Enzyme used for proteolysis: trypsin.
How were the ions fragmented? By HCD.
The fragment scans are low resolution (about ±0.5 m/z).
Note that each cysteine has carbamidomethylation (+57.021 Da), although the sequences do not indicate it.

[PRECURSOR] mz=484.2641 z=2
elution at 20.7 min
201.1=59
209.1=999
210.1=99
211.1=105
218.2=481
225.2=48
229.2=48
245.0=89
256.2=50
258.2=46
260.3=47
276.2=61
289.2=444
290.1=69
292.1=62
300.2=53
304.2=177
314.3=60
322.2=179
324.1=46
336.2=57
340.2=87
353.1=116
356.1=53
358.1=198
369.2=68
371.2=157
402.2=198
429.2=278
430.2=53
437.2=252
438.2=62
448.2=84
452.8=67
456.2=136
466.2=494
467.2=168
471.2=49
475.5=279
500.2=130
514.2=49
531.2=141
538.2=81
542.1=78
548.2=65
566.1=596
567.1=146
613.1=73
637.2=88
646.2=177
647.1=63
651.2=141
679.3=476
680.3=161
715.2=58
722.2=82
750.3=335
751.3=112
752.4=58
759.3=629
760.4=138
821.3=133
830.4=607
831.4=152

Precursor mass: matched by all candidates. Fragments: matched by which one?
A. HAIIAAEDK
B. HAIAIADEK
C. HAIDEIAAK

Candidate C.

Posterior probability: 99%
Labelled peaks:
m/z 218.2: y2
m/z 289.2: y3
m/z 402.2: y4
m/z 531.2: y5
m/z 646.2: y6
m/z 759.3: y7
m/z 830.4: y8
m/z 209.1: b2
m/z 322.2: b3
m/z 437.2: b4
m/z 566.1: b5
m/z 679.3: b6
m/z 750.3: b7
m/z 821.3: b8
m/z 201.1: y2-NH3
m/z 514.2: y5-NH3
m/z 304.2: b3-H2O
m/z 548.2: b5-H2O
m/z 475.5: precursor-H2O^2
m/z 438.2: b4 13C
m/z 567.1: b5 13C
m/z 647.1: y6 13C
m/z 680.3: b6 13C
m/z 751.3: b7 13C
m/z 760.4: y7 13C
m/z 831.4: y8 13C